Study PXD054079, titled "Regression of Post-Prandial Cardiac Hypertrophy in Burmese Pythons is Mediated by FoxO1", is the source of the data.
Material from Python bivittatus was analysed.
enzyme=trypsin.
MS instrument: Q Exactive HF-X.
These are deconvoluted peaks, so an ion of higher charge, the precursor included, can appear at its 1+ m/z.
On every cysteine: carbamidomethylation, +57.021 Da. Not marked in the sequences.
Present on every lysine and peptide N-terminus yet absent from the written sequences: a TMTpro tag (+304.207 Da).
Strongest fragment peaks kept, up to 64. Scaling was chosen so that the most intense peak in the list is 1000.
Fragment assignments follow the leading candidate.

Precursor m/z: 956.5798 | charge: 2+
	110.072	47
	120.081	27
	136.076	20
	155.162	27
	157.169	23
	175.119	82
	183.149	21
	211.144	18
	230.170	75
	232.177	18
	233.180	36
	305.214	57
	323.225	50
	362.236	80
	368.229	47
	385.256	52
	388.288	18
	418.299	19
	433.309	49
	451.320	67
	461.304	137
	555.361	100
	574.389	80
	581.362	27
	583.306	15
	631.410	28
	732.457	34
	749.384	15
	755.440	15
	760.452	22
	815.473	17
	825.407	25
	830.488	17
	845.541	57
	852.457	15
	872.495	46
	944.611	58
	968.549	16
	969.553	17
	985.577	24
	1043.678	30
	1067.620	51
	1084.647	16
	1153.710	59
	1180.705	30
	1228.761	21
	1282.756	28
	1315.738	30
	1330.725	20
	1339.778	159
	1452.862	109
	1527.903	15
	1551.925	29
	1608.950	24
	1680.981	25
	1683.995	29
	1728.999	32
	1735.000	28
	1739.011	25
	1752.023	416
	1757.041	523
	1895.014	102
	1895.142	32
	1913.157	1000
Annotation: 175.119 (y1 +R); 385.256 (y3 +PI); 555.361 (y5 +GI); 755.440 (y7 +AE); 968.549 (y9 +VN); 1067.620 (y10 +V); 1180.705 (y11 +I); 362.236 (b1 +G); 461.304 (b2 +V); 574.389 (b3 +I); 631.410 (b4 +G); 732.457 (b5 +T); 845.541 (b6 +I); 944.611 (b7 +V); 1043.678 (b8 +V); 1228.761 (b10 +NA); 1527.903 (b13 +EGI); 368.229 (y3-NH3); 852.457 (y8-NH3); 1339.778 (b11-H2O); 433.309 (a2); 305.214 (intact tag); 969.553 (y9 iso1)
Suggested sequence: GVIGTIVVNAEGIPIR
Probability: 99%
Modified residues: only the fixed ones
Bond coverage: 13 of 15
From protein: Dynein light chain roadblock (DYNLRB2, A0A9F2PLQ5)
Position in protein: 34-49
Taxon: Python bivittatus